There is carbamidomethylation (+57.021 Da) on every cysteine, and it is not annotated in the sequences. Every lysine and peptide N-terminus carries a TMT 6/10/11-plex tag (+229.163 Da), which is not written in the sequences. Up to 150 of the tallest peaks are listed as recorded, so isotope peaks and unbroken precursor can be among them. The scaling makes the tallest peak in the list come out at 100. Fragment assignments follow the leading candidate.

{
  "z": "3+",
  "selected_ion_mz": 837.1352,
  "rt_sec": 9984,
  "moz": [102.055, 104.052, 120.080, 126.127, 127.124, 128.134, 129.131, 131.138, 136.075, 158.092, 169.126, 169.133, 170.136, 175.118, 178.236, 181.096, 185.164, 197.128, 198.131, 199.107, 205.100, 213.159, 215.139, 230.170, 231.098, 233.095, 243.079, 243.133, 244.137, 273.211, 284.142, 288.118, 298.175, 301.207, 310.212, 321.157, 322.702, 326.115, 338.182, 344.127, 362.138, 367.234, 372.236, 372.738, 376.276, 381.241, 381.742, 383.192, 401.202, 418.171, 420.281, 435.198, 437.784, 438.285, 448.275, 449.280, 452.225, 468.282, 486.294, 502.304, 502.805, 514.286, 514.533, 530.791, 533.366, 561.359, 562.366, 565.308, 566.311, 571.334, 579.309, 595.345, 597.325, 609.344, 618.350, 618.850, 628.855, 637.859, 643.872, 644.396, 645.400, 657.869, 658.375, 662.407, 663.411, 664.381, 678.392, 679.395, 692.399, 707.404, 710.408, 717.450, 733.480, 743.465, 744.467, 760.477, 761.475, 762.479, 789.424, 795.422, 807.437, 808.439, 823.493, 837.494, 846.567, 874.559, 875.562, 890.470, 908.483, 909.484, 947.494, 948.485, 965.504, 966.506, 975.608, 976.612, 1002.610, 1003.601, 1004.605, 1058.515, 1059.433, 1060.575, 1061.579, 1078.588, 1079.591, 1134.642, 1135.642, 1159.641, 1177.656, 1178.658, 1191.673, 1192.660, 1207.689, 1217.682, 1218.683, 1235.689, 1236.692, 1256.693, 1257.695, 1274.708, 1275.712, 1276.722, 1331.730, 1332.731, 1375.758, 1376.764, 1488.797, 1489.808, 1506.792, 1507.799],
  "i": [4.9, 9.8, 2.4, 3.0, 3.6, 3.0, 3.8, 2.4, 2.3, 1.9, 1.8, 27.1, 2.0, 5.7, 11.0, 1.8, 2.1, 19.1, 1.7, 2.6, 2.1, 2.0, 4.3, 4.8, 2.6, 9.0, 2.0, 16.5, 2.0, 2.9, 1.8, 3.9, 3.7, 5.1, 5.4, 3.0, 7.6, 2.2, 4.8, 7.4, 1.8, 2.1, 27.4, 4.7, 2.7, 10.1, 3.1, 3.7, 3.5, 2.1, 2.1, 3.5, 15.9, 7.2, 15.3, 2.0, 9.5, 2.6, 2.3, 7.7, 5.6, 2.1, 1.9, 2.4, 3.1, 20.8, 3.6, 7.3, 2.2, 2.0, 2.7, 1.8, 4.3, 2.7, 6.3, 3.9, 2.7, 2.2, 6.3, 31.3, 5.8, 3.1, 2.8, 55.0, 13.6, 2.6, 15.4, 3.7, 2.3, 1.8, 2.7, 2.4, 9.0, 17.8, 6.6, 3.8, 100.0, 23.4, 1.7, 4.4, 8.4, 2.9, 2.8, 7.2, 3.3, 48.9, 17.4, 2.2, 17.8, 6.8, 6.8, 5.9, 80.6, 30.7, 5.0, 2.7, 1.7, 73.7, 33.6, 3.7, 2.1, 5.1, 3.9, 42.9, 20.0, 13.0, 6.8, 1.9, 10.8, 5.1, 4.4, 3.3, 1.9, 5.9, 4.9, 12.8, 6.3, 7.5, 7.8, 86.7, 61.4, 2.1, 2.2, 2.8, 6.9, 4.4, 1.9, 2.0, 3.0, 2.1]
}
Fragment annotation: 175.12 y(1) | 338.18 y(2) | 452.23 y(3) | 565.31 y(4) | 678.39 y(5) | 807.44 y(6) | 908.48 y(7) | 965.50 y(8) | 1078.59 y(9) | 1177.66 y(10) | 1274.71 y(11) | 637.86 y(11)^2 | 1375.76 y(12) | 1506.79 y(13) | 301.21 b(1) | 448.28 b(2) | 561.36 b(3) | 662.41 b(4) | 761.48 b(5) | 874.56 b(6) | 1003.60 b(7) | 1134.64 b(8) | 1235.69 b(9) | 1332.73 b(10) | 158.09 y(1)-NH3 | 321.16 y(2)-NH3 | 435.20 y(3)-NH3 | 789.42 y(6)-H2O | 890.47 y(7)-H2O | 947.49 y(8)-H2O | 948.49 y(8)-NH3 | 1060.58 y(9)-H2O | 530.79 y(9)-H2O^2 | 1159.64 y(10)-H2O | 1256.69 y(11)-H2O | 628.86 y(11)-H2O^2 | 1488.80 y(13)-H2O | 644.40 b(4)-H2O | 743.47 b(5)-H2O | 1217.68 b(9)-H2O | 273.21 a(1) | 420.28 a(2) | 533.37 a(3) | 733.48 a(5) | 846.57 a(6) | 975.61 a(7) | 1207.69 a(9) | 169.13 int(PV-CO) | 181.10 int(TP-H2O) | 185.16 int(VL-CO) | 197.13 int(PV) | 199.11 int(TP) | 205.10 int(MT-CO) | 213.16 int(VL) | 215.14 int(IT) | 231.10 int(TE) | 233.10 int(MT) | 243.13 int(LE) | 288.12 int(GTE) | 298.18 int(TPV) | 310.21 int(PVL) | 344.13 int(EMT-H2O) | 362.14 int(EMT) | 367.23 int(PVLG) | 401.20 int(LGTE) | 468.28 int(PVLGT) | 597.33 int(PVLGTE) | 102.06 imm. E | 104.05 imm. M | 120.08 imm. F | 136.08 imm. Y | 230.17 whole tag | 126.13 reporter ion | 127.12 reporter ion | 128.13 reporter ion | 129.13 reporter ion | 131.14 reporter ion | 170.14 int(PV-CO) 13C | 198.13 int(PV) 13C | 244.14 int(LE) 13C | 449.28 b(2) 13C | 562.37 b(3) 13C | 566.31 y(4) 13C | 645.40 b(4)-H2O 13C | 663.41 b(4) 13C | 679.40 y(5) 13C | 744.47 b(5)-H2O 13C | 762.48 b(5) 13C | 808.44 y(6) 13C | 875.56 b(6) 13C | 909.48 y(7) 13C | 966.51 y(8) 13C | 976.61 a(7) 13C | 1004.61 b(7) 13C | 1061.58 y(9)-H2O 13C | 1079.59 y(9) 13C | 1135.64 b(8) 13C | 1178.66 y(10) 13C | 1218.68 b(9)-H2O 13C | 1236.69 b(9) 13C | 1257.70 y(11)-H2O 13C | 1275.71 y(11) 13C | 1276.72 y(11) 13C2 | 1376.76 y(12) 13C | 1489.81 y(13)-H2O 13C | 1507.80 y(13) 13C
Assignment: AFITVLEMTPVLGTEIINYR
Match probability: 99%
Explained intensity: 86%; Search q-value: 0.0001; Precursor neutral mass: 2508.384 Da; Residues whose order the peaks leave open: none

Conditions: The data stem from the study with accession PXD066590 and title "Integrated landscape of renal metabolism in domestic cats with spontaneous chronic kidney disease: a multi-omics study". Biological source: Felis catus. Experimental condition: material: kidney medulla. The digest was prepared with trypsin. What were the spectra measured on? Orbitrap Fusion Lumos.